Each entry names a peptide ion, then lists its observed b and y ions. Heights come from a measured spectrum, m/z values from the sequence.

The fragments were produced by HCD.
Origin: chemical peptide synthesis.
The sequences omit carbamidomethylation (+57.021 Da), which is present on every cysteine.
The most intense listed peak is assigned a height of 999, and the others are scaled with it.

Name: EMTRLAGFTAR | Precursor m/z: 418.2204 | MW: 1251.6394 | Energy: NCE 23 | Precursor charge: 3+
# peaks
759.382:13 [b7]
735.415:14 [y7]
702.360:8 [b6]
631.323:7 [b5]
622.331:137 [y6]
562.306:85 [y10++]
551.294:999 [y5]
496.785:426 [y9++]
494.272:161 [y4]
446.262:92 [y8++]
368.211:2 [y7++]
351.684:6 [b6++]
347.204:338 [y3]
316.165:3 [b5++]
311.669:12 [y6++]
276.150:17 [y5++]
261.090:11 [b2]
259.623:2 [b4++]
247.640:67 [y4++]
246.156:70 [y2]
175.119:50 [y1]
174.106:23 [y3++]

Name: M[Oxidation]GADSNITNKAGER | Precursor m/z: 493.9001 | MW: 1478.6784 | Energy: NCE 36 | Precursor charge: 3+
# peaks
1089.565:26 [y10]
1002.533:50 [y9]
888.490:132 [y8]
775.406:959 [y7]
705.287:23 [b7]
674.358:640 [y6]
666.829:98 [y13++]
638.318:59 [y12++]
602.799:175 [y11++]
592.203:43 [b6]
560.315:386 [y5]
545.286:192 [y10++]
501.770:90 [y9++]
478.160:19 [b5]
444.749:113 [y8++]
432.220:999 [y4]
391.128:46 [b4]
388.206:156 [y7++]
361.183:484 [y3]
337.683:73 [y6++]
304.162:33 [y2]
280.661:58 [y5++]
276.101:83 [b3]
205.064:211 [b2]
175.119:305 [y1]

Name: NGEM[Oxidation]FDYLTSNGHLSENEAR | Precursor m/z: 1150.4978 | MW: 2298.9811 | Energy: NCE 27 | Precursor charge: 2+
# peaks
1852.846:178 [y16]
1705.778:182 [y15]
1590.751:519 [y14]
1427.687:322 [y13]
1314.603:999 [y12]
1213.556:749 [y11]
1126.524:299 [y10]
1012.481:436 [y9]
1000.444:349 [y17++]
955.459:298 [y8]
926.927:178 [y16++]
873.308:189 [b7]
853.392:149 [y15++]
818.400:335 [y7]
795.879:225 [y14++]
710.245:415 [b6]
705.316:516 [y6]
489.242:154 [y4]
448.150:271 [b4]
246.156:207 [y2]
175.119:183 [y1]

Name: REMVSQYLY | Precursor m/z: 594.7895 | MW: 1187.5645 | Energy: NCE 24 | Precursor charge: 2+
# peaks
1007.498:353 [b8]
894.414:999 [b7]
731.350:531 [b6]
673.319:10 [y5]
603.292:30 [b5]
586.287:15 [y4]
516.260:94 [b4]
504.253:171 [b8++]
458.229:39 [y3]
447.711:520 [b7++]
417.191:13 [b3]
366.179:52 [b6++]
302.150:3 [b5++]
295.165:235 [y2]
286.151:3 [b2]
258.634:3 [b4++]
182.081:314 [y1]

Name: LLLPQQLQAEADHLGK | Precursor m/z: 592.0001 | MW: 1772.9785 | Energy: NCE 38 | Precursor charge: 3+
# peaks
1209.622:125 [y11]
1081.564:164 [y10]
968.480:106 [y9]
840.421:274 [y8]
769.384:131 [y7]
717.870:135 [y13++]
693.429:44 [b6]
640.341:190 [y6]
569.304:117 [y5]
454.277:272 [y4]
340.259:53 [b3]
320.674:25 [y6++]
317.218:138 [y3]
285.156:24 [y5++]
227.175:999 [b2]
204.134:152 [y2]
159.113:35 [y3++]
147.113:215 [y1]

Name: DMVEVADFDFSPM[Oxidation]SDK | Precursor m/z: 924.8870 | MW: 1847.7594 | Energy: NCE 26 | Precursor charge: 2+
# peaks
1503.631:71 [y13]
1374.588:297 [y12]
1275.520:999 [y11]
1204.483:606 [y10]
1089.456:316 [y9]
942.387:399 [y8]
907.387:57 [b8]
827.360:257 [y7]
680.292:403 [y6]
645.291:194 [b6]
593.260:506 [y5]
574.254:307 [b5]
475.186:719 [b4]
349.172:55 [y3]
346.143:426 [b3]
247.075:545 [b2]

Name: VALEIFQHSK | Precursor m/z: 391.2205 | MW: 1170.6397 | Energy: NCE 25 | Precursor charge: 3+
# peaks
1001.541:11 [y8]
888.457:623 [y7]
759.415:935 [y6]
646.331:999 [y5]
536.793:702 [y9++]
526.324:22 [b5]
501.274:836 [y8++]
499.262:273 [y4]
444.732:381 [y7++]
413.239:70 [b4]
380.211:305 [y6++]
371.204:387 [y3]
323.669:98 [y5++]
284.197:47 [b3]
250.135:4 [y4++]
234.145:220 [y2]
186.106:6 [y3++]
171.113:621 [b2]
147.113:60 [y1]

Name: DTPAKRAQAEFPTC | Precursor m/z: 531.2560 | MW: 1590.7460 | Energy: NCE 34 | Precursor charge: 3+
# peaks
1215.612:21 [b11]
1068.543:25 [b10]
939.501:5 [b9]
868.464:6 [b8]
707.360:20 [b13++]
669.368:4 [b6]
656.836:29 [b12++]
608.309:120 [b11++]
534.775:88 [b10++]
470.254:10 [b9++]
434.735:5 [b8++]
385.172:7 [b4]
377.149:45 [y3]
370.706:2 [b7++]
335.188:2 [b6++]
314.135:4 [b3]
280.096:102 [y2]
217.082:118 [b2]
179.048:999 [y1]

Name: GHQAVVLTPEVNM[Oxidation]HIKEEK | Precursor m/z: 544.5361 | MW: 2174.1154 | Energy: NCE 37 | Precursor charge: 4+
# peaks
1272.625:21 [y10]
1143.583:69 [y9]
1044.514:90 [y8]
930.471:41 [y7]
806.452:25 [b8]
792.409:13 [y13++]
783.436:148 [y6]
735.867:78 [y12++]
705.404:341 [b7]
685.343:719 [y11++]
646.377:143 [y5]
636.816:179 [y10++]
592.320:999 [b6]
572.295:199 [y9++]
566.311:12 [b11++]
548.284:38 [b15+++]
533.293:298 [y4]
522.761:72 [y8++]
493.252:851 [b5]
465.739:16 [y7++]
457.231:318 [y11+++]
405.198:200 [y3]
403.730:75 [b8++]
394.183:525 [b4]
392.222:26 [y6++]
323.146:296 [b3]
296.664:20 [b6++]
276.155:273 [y2]
247.130:17 [b5++]
195.088:329 [b2]
147.113:213 [y1]

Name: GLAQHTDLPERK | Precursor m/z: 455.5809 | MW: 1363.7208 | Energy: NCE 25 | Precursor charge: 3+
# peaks
995.527:21 [y8]
858.468:35 [y7]
836.426:39 [b8]
757.420:18 [y6]
723.342:151 [b7]
642.393:38 [y5]
597.815:999 [y10++]
562.296:86 [y9++]
529.309:260 [y4]
507.267:11 [b5]
498.267:145 [y8++]
432.257:18 [y3]
429.738:16 [y7++]
418.717:15 [b8++]
362.175:23 [b7++]
321.700:169 [y5++]
303.214:13 [y2]
265.158:121 [y4++]
242.150:31 [b3]
171.113:171 [b2]
152.111:14 [y2++]
147.113:30 [y1]

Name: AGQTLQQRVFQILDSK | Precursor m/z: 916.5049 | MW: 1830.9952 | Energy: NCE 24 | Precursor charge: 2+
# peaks
1598.865:453 [b14]
1483.838:180 [b13]
1361.754:34 [y11]
1257.670:180 [b11]
1129.611:157 [b10]
982.543:150 [b9]
883.474:57 [b8]
852.476:49 [y14++]
850.467:102 [y7]
843.452:127 [b15++]
799.936:379 [b14++]
742.423:44 [b13++]
703.398:127 [y6]
685.881:233 [b12++]
681.380:42 [y11++]
629.339:262 [b11++]
575.340:164 [y5]
462.256:355 [y4]
349.172:273 [y3]
234.145:999 [y2]
147.113:54 [y1]

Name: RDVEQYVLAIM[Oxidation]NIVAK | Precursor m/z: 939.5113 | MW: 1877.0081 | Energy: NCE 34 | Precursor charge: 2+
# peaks
1334.677:214 [b11]
1187.642:602 [b10]
1074.558:999 [b9]
1003.521:642 [b8]
890.437:430 [b7]
791.368:263 [b6]
781.406:196 [b13++]
628.305:151 [b5]
537.783:597 [b9++]
502.264:424 [b8++]
317.218:330 [y3]
218.150:562 [y2]
147.113:403 [y1]